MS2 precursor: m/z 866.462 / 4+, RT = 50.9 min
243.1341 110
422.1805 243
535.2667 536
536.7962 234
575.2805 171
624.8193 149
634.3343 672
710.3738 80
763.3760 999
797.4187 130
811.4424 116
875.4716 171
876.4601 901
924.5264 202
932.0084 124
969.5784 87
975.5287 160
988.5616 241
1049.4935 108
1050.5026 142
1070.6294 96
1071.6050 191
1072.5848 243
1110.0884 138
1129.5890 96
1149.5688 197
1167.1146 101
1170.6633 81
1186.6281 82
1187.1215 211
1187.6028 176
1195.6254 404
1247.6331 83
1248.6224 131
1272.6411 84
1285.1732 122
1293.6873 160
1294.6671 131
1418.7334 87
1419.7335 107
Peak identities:
m/z 243.1341: int LE
m/z 422.1805: y3
m/z 535.2667: y4
m/z 536.7962: y9^2+
m/z 634.3343: y5
m/z 763.3760: y6
m/z 797.4187: b22^3+
m/z 811.4424: b7
m/z 875.4716: b15^2+
m/z 876.4601: y7
m/z 924.5264: b8
m/z 932.0084: b16^2+
m/z 975.5287: y8
m/z 1072.5848: y9
m/z 1110.0884: b20^2+
m/z 1167.1146: b21^2+
m/z 1170.6633: b10
m/z 1186.6281: b22-H2O^2+
m/z 1187.1215: b22-NH3^2+
m/z 1187.6028: y22-NH3^2+
m/z 1195.6254: b22^2+
m/z 1285.1732: b24-NH3^2+
m/z 1293.6873: b24^2+
Candidate: KNVQNINLFVVDEVHLIGGENGPVLEVIC(cam)SR with an M+1 precursor (prob. 90%)
Modifications: carbamidomethylation on C29
Molecular formula: C152H249N43O47S
Calculated mass: 3460.8137 Da
Intensity explained: 74%
Cleavages seen: 14 of 30

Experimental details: Origin (species): Homo sapiens. Sample details: run type: fraction series; strain: Hep3B; material: cells; health: hepatocellular carcinoma; method: Q Exactive, data-dependent LC-MS/MS; fraction: fraction 13. Precursor fragmentation: HCD.